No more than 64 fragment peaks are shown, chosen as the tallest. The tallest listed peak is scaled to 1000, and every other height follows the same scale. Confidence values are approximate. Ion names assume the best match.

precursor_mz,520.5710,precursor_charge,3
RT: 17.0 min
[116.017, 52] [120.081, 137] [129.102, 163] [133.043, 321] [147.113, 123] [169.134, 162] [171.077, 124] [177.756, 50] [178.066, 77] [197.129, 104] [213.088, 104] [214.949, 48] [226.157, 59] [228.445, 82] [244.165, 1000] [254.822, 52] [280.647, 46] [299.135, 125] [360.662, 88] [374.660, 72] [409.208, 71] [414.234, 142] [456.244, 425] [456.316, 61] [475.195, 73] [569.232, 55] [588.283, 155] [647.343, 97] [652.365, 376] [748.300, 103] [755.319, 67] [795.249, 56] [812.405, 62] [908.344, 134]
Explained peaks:
mz,ion
147.113,y1
244.165,y2
456.244,y4
652.365,y6
812.405,y7
475.195,b4
588.283,b5
748.300,b6
374.660,b6²⁺
908.344,b7
129.102,y1-H2O
169.134,int. PV-CO
197.129,int. PV
213.088,int. PD
409.208,int. PVPD
133.043,imm C(cam)
Rank 1: GC(+57.02)KEIC(+57.02)C(+57.02)PVPDPK, 99%
Modifications: carbamidomethylation on C2, carbamidomethylation on C6 and carbamidomethylation on C7 | Elemental formula: C64H106N18O21S3 | Calculated mass: 1558.6942 Da | Share of listed intensity explained: 71% | Bond coverage: 7 of 12 | Protein match: C4b-binding protein alpha chain (C4bpa, Q63514) | Protein positions: 323-335 | Measured neutral mass: 1558.691 Da | Order not shown by the fragments: G1-E4, P8-V9, P10-D11

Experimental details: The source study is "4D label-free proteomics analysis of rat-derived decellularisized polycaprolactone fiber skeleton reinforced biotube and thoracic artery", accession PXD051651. Taxonomy: Rattus norvegicus. Recorded for this sample: material: decellularized polycaprolactone fiber reinforced biotube. The protease here was trypsin. How were the spectra acquired? On Orbitrap Fusion, using HCD.